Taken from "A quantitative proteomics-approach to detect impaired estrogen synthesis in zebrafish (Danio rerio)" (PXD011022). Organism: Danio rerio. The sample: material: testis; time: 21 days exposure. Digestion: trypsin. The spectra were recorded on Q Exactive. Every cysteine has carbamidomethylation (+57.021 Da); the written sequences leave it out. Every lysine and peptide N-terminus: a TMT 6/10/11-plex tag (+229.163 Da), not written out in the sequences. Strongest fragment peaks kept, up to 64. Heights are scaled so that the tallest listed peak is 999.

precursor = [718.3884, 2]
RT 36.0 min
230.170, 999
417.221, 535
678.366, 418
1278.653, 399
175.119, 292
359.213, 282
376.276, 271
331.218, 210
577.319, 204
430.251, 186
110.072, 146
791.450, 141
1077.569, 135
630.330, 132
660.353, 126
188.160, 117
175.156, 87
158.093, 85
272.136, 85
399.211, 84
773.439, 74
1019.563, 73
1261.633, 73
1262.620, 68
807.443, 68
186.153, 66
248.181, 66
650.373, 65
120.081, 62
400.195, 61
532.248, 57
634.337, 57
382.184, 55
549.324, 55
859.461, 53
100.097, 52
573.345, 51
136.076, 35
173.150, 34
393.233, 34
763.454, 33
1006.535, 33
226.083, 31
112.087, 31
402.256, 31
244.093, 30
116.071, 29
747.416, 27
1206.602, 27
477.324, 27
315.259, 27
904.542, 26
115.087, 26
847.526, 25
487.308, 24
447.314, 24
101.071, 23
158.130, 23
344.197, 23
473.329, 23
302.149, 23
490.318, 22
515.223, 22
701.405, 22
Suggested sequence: EAFTIIDQNR
Posterior probability: 0.99
Could also be: none found
PTMs: only the fixed ones | Calculated monoisotopic mass: 1434.7670 Da | Intensity explained: 67% | Bonds covered: 8 of 9 | Order not fixed by the main ion series: Q8-N9
Peak annotations:
230.170 → whole tag
417.221 → y3+
678.366 → b4+
175.119 → y1+
359.213 → b1+
331.218 → a1+
577.319 → b3+
430.251 → b2+
791.450 → b5+
1077.569 → y9+
660.353 → b4-H2O+
158.093 → y1-NH3+
272.136 → y2-NH3+
399.211 → y3-H2O+
773.439 → b5-H2O+
1019.563 → b7+
650.373 → a4+
120.081 → F immonium
400.195 → y3-NH3+
532.248 → y4+
549.324 → a3+
859.461 → y7+
763.454 → a5+
1006.535 → y8+
112.087 → R-NH3 immonium
402.256 → a2+
244.093 → internal-DQ
904.542 → b6+
101.071 → Q immonium
515.223 → y4-NH3+